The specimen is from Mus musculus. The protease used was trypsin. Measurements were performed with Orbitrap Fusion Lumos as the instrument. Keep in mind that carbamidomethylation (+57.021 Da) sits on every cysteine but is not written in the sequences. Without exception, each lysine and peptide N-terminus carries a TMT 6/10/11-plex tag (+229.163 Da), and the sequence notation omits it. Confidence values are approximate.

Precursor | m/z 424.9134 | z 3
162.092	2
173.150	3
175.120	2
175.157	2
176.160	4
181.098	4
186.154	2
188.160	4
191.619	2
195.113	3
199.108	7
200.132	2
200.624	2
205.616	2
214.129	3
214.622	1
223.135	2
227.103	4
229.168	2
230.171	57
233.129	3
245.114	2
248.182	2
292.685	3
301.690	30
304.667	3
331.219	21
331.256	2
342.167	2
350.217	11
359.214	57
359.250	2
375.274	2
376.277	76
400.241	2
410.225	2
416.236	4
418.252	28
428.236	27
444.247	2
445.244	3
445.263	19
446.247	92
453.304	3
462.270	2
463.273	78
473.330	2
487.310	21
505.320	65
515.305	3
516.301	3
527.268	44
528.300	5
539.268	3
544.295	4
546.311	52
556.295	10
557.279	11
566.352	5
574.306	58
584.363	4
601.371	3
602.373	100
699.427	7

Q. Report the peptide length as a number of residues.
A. Length: 7 residues.

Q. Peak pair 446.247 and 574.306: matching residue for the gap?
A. Observed 128.059, residue mass 128.059, matched to glutamine (Q).

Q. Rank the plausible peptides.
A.
1. ESQPPEK (confidence 0.98)

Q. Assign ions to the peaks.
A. 602.373 is y3, 446.247 is b2, 376.277 is y1, 505.320 is y2, 574.306 is b3, 359.214 is b1, 230.171 is intact tag, 546.311 is a3, 301.690 is y3²⁺, 418.252 is a2, 428.236 is b2-H2O, 487.310 is y2-H2O, 331.219 is a1, 350.217 is y4²⁺, 557.279 is b3-NH3, 556.295 is b3-H2O, 199.108 is internal PE-CO, 699.427 is y4, 584.363 is y3-H2O, 227.103 is internal PE, 292.685 is y3-H2O²⁺, 195.113 is internal PP, 359.250 is y1-NH3

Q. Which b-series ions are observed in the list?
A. b1, b2 and b3.

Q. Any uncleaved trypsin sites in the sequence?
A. Zero.

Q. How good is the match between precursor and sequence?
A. The m/z calculates to 424.9115, so the error is +4.4 ppm.